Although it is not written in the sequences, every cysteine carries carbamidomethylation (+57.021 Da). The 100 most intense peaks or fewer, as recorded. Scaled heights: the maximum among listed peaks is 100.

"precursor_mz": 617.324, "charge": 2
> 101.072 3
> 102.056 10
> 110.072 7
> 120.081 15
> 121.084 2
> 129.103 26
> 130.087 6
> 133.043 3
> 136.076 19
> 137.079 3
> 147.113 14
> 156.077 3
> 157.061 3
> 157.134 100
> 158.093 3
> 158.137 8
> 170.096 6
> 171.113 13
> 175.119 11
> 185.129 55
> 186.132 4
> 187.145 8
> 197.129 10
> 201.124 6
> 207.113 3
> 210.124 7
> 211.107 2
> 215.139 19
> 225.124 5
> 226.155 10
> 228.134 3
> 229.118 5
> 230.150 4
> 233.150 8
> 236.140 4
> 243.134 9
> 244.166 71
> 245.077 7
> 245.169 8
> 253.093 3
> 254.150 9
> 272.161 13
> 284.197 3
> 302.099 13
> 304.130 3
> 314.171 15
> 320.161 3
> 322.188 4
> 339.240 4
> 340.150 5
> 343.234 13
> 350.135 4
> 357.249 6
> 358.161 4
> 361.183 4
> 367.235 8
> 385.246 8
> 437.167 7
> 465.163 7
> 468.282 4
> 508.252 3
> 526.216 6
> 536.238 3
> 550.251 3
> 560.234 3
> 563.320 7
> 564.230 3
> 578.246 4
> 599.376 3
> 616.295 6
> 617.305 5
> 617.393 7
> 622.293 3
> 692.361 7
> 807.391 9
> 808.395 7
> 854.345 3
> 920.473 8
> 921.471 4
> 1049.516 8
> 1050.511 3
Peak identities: y1 +K (147.113); y2 +P (244.166); y3 +V (343.234); y5 +GY (563.320); y6 +E (692.361); y7 +D (807.391); y8 +L (920.473); y9 +E (1049.516); b2 +AL (185.129); b3 +E (314.171); y1-H2O (129.103); y1-NH3 (130.087); y2-H2O (226.155); a2 (157.134); int(VP) (197.129); int(LD-CO) (201.124); int(LE-CO) (215.139); int(LE-H2O) (225.124); int(LD) (229.118); int(LE) (243.134); int(DE) (245.077); int(DEG) (302.099); int(GYV) (320.161); int(ELD-H2O) (340.150); int(EGY) (350.135); int(ELD) (358.161); int(DEGY) (465.163); immonium E (102.056); immonium Y (136.076); immonium Y 13C (137.079); a2 13C (158.137); b2 13C (186.132); y2 13C (245.169); y7 13C (808.395); y8 13C (921.471); y9 13C (1050.511)
Sequence: ALELDEGYVPK
Estimated probability: 99%
Modifications: none
Chemical formula: C56H88N12O19
Calculated monoisotopic mass: 1232.6289 Da
Bonds covered: 8 of 10
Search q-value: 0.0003
Protein's organism: Equus caballus
Precursor neutral mass: 1232.633 Da
Specificity: one end was not made by the enzyme
Order not shown by the fragments: A1-L2, G7-Y8

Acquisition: The specimen is from Equus caballus. Synovial fluid from horses with varying osteoarthritis severity was analysed by label-free proteomics, both native and after ProteoMiner depletion. The study aims to find protein markers that stratify osteoarthritis severity. Sample conditions: material: synovial fluid; extract: ProteoMiner depleted. The peptides result from digestion with trypsin. Instrument for these spectra: Q Exactive.